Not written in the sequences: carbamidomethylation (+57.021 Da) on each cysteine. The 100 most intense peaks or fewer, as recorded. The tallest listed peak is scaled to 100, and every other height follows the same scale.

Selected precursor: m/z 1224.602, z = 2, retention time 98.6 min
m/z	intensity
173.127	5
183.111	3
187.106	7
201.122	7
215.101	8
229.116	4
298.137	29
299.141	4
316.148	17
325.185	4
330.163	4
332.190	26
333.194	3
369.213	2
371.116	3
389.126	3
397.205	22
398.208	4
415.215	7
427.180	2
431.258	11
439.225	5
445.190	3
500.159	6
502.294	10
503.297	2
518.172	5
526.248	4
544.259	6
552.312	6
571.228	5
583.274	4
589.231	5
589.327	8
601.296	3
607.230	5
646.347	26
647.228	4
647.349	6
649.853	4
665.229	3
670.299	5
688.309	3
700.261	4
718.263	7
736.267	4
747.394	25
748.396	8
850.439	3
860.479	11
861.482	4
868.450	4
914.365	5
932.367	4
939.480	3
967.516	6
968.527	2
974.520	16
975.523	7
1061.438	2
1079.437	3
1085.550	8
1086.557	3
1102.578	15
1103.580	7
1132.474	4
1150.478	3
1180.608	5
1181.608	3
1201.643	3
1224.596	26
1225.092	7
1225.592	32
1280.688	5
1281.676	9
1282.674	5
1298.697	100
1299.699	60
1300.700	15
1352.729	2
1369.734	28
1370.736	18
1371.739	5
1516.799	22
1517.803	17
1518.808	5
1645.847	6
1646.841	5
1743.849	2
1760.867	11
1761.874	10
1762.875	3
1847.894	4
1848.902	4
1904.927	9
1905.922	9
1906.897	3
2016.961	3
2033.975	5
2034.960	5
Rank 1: DVTVEGSN[Deamidated]EFAPVQNLTGSAVGQK - 0.99
Modifications: deamidation on N8 | Formula: C104H166N28O40 | Calculated monoisotopic mass: 2447.1816 Da | Bonds covered: 20 of 23 | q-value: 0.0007
Peak labels: 1298.697: y13, 1299.699: y13 iso1, 298.137: b3-H2O, 1369.734: y14, 1224.596: precursor^2, 332.190: y3, 646.347: y7, 747.394: y8, 1516.799: y15, 397.205: b4-H2O, 1370.736: y14 iso1, 316.148: b3, 1517.803: y15 iso1, 974.520: y10, 1102.578: y11, 1300.700: y13 iso2, 1760.867: y17, 431.258: y4, 860.479: y9, 502.294: y5, 1761.874: y17 iso1, 1281.676: y13-NH3, 1904.927: y19, 1905.922: y19 iso1, 215.101: b2, 1085.550: y11-NH3, 748.396: y8 iso1, 589.327: y6, 187.106: a2, 201.122: int(VT), 1225.092: precursor^2 iso1, 415.215: b4, 1103.580: y11 iso1, 975.523: y10 iso1, 647.349: y7 iso1, 552.312: int(PVQNL), 1645.847: y16, 544.259: b5, 1646.841: y16 iso1, 1280.688: y13-H2O, 670.299: b7-H2O, 1282.674: y13-NH3 iso1, 2033.975: y20, 1518.808: y15 iso2, 914.365: b9-H2O, 173.127: int(VT-CO), 1371.739: y14 iso2, 439.225: int(PVQN), 1847.894: y18, 330.163: int(TVE), 1132.474: b11-H2O, 325.185: int(PVQ), 526.248: b5-H2O, 583.274: b6-H2O, 1848.902: y18 iso1, 398.208: b4-H2O iso1, 649.853: y13^2, 229.116: int(VE), 861.482: y9 iso1, 299.141: b3-H2O iso1, 1762.875: y17 iso2, 1201.643: y12, 1086.557: y11-NH3 iso1, 1150.478: b11, 389.126: int(EGSN[Deamidated]), 333.194: y3 iso1, 1079.437: b10, 183.111: int(VT-H2O), 688.309: b7, 1743.849: y17-NH3, 1061.438: b10-H2O, 503.297: y5 iso1

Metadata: The proteins underwent trypsin digestion. Recorded with HCD fragmentation (instrument: Q Exactive Plus).